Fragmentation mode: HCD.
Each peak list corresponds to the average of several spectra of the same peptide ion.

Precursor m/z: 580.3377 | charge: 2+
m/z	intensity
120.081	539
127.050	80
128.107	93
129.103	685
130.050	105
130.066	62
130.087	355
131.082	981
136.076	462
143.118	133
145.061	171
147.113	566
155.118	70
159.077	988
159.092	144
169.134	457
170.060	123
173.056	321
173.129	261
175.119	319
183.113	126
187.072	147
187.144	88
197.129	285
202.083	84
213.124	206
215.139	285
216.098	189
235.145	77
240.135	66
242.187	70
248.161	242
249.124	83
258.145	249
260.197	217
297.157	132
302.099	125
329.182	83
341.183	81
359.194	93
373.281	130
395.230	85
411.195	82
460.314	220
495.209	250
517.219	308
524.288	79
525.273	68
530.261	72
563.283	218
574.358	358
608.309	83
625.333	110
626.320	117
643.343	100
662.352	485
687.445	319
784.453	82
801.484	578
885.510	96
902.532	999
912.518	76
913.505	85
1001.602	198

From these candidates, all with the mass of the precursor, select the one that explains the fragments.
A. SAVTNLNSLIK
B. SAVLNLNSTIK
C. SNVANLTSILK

SAVTNLNSLIK, option A.

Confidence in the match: secure
Peak assignments: [(147.113, "y(1)"), (260.197, "y(2)"), (373.281, "y(3)"), (460.314, "y(4)"), (574.358, "y(5)"), (687.445, "y(6)"), (801.484, "y(7)"), (902.532, "y(8)"), (1001.602, "y(9)"), (159.077, "b(2)"), (258.145, "b(3)"), (359.194, "b(4)"), (129.103, "y(1)-H2O"), (130.087, "y(1)-NH3"), (242.187, "y(2)-H2O"), (784.453, "y(7)-NH3"), (885.510, "y(8)-NH3"), (240.135, "b(3)-H2O"), (341.183, "b(4)-H2O"), (131.082, "a(2)"), (202.083, "int(NS)"), (216.098, "int(TN)"), (329.182, "int(TNL)")]